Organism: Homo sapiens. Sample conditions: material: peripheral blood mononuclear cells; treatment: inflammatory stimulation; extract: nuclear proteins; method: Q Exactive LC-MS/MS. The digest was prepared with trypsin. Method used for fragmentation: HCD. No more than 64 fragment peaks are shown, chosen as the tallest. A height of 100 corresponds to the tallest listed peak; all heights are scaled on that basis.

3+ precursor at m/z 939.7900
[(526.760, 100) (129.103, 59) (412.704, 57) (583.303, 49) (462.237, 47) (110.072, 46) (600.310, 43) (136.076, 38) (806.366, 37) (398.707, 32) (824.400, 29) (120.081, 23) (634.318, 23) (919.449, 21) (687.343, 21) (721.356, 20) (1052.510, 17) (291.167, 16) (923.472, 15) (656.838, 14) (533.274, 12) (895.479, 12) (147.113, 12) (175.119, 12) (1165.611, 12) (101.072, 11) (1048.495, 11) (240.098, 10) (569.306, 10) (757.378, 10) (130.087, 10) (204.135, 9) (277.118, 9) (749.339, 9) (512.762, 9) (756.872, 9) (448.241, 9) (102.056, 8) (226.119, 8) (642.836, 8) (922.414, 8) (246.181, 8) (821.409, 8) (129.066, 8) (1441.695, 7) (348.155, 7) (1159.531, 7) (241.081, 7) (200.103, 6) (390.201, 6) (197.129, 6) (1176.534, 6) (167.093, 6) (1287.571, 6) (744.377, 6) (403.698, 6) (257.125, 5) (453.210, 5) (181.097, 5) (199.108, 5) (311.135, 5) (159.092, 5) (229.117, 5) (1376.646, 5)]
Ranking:
1) TRQVDSHVELFEAQQELGDTAGNSGK isolated at M+1 (90%)
Calculated mass: 2815.3373 Da | Share of listed intensity explained: 78% | Backbone bonds with an ion: 19 of 25 | Organism: Homo sapiens | Order not shown by the fragments: T1-D5, G22-N23
Fragment matches: 101.072 (imm Q); 102.056 (imm E); 110.072 (imm H); 120.081 (imm F); 129.066 (int. AG); 129.103 (y1-H2O); 130.087 (y1-NH3); 147.113 (y1); 200.103 (int. AQ); 204.135 (y2); 229.117 (int. VE); 257.125 (int. QQ); 277.118 (int. FE); 291.167 (y3); 348.155 (int. FEA); 390.201 (int. ELF); 403.698 (b7-H2O^2+); 412.704 (b7^2+); 453.210 (int. SHVE); 462.237 (y5); 526.760 (b9^2+); 533.274 (y6); 583.303 (b10^2+); 600.310 (b5); 634.318 (y7); 656.838 (b11^2+); 687.343 (b6); 721.356 (b12^2+); 749.339 (y8); 756.872 (b13^2+); 757.378 (b13^2+ 13C); 806.366 (y9); 824.400 (b7); 895.479 (a8); 919.449 (y10); 923.472 (b8); 1048.495 (y11); 1052.510 (b9); 1159.531 (y12-NH3); 1287.571 (y13-NH3); 1441.695 (b12)